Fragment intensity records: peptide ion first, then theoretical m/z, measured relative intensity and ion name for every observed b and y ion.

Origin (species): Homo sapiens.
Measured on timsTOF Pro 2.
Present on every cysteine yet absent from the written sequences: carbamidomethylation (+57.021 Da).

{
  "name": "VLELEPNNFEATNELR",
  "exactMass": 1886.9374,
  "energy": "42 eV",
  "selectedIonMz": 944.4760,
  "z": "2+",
  "m_z": [213.160,342.202,455.286,531.289,584.329,632.336,703.373,832.416,979.484,1056.536,1093.527,1256.616,1304.623,1433.666],
  "relInt": [40,100,57,38,83,17,20,25,30,35,27,22,28,21],
  "ion": ["b2","b3","b4","y4","b5","y5","y6","y7","y8","b9","y9","b11","y11","y12"]
}

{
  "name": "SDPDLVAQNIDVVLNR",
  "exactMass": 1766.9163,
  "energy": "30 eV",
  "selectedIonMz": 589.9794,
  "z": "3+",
  "m_z": [402.246,501.314,528.230,600.383,627.298,698.336,715.410,783.436,826.394,828.494,940.437,942.537],
  "relInt": [46,54,35,70,100,73,35,62,51,41,35,43],
  "ion": ["y3","y4","b5","y5","b6","b7","y6","y14²⁺","b8","y7","b9","y8"]
}

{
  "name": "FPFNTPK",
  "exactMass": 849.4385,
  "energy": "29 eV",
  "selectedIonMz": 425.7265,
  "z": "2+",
  "m_z": [244.166,245.128,345.213,459.256,606.325,703.377],
  "relInt": [14,7,14,32,100,87],
  "ion": ["y2","b2","y3","y4","y5","y6"]
}

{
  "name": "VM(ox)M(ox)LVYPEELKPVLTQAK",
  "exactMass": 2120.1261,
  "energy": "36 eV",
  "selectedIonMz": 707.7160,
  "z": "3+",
  "m_z": [247.111,394.146,447.256,507.231,560.340,563.845,606.299,676.893,756.461,758.424,769.362,807.959,864.501,884.556,938.018,1011.536,1365.679],
  "relInt": [52,27,40,54,36,36,30,100,71,33,29,32,46,24,40,28,15],
  "ion": ["b2","b3","y4","b4","y5","y10²⁺","b5","y12²⁺","y7","y13²⁺","b6","y14²⁺","y15²⁺","y8","y16²⁺","y17²⁺","b11"]
}

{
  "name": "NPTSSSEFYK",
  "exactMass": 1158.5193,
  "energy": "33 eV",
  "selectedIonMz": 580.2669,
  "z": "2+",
  "m_z": [457.245,586.287,673.319,760.351,847.383,850.358,948.431,1045.484],
  "relInt": [66,92,74,100,78,40,69,16],
  "ion": ["y3","y4","y5","y6","y7","b8","y8","y9"]
}

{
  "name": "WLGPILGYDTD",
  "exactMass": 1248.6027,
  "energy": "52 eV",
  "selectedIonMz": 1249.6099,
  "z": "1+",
  "m_z": [567.329,680.413,683.288,737.434,893.425,900.498,950.447,1116.572],
  "relInt": [64,100,78,59,59,61,74,38],
  "ion": ["b5","b6","y6","b7","y8","b8","y9","b10"]
}

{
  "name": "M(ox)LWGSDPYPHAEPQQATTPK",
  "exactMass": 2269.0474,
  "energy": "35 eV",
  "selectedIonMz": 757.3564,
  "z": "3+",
  "m_z": [244.166,261.127,323.182,345.213,447.206,500.259,504.228,591.260,600.761,604.307,652.833,706.286,782.891,840.405,870.468,883.921,912.432,912.904,966.403,999.511,1005.471,1062.478,1070.548,1304.659],
  "relInt": [33,92,50,61,93,49,72,54,48,64,49,93,59,46,37,63,100,27,52,38,78,66,26,21],
  "ion": ["y2","b2","y6²⁺","y3","b3","y9²⁺","b4","b5","b10²⁺","y11²⁺","y12²⁺","b6","y14²⁺","y15²⁺","y8","y16²⁺","y17²⁺","b16²⁺","b8","y9","y18²⁺","b19²⁺","y10","y12"]
}

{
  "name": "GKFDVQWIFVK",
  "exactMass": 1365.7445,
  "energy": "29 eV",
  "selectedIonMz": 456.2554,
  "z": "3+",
  "m_z": [338.177,393.250,448.219,506.334,547.287,675.346,692.413,820.472],
  "relInt": [35,36,47,100,47,53,23,45],
  "ion": ["b6²⁺","y3","b4","y4","b5","b6","y5","y6"]
}

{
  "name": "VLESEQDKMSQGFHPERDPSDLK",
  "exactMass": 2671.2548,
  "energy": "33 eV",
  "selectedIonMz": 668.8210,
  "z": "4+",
  "m_z": [260.197,559.309,806.889,936.457,1056.532,1122.521,1166.037],
  "relInt": [100,57,96,56,28,53,35],
  "ion": ["y2","y5","y14²⁺","y16²⁺","y9","y19²⁺","y20²⁺"]
}

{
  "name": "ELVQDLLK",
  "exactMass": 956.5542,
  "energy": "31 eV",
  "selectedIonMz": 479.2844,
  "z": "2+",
  "m_z": [243.134,260.197,342.202,373.281,470.261,488.308,585.288,616.366,715.435],
  "relInt": [36,41,62,47,68,39,29,67,100],
  "ion": ["b2","y2","b3","y3","b4","y4","b5","y5","y6"]
}

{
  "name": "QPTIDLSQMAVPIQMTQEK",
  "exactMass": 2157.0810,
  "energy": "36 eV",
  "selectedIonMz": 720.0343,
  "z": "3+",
  "m_z": [253.134,404.214,439.226,487.752,505.262,537.287,636.302,668.361,764.361,877.445,883.452,916.468,974.498,1014.492,1015.518,1073.566,1085.530,1144.603],
  "relInt": [100,57,56,96,88,94,46,74,81,41,63,66,96,51,44,21,52,82],
  "ion": ["y4²⁺","y3","y7²⁺","y8²⁺","y4","y9²⁺","y5","b6","y6","y7","b8","y16²⁺","y8","b9","y18²⁺","y9","b10","y10"]
}

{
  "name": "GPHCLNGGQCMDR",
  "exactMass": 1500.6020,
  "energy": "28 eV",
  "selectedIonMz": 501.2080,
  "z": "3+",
  "m_z": [290.146,421.186,565.255,581.217,709.276,766.297,823.319],
  "relInt": [64,41,55,56,32,100,25],
  "ion": ["y2","y3","b5","y4","y5","y6","y7"]
}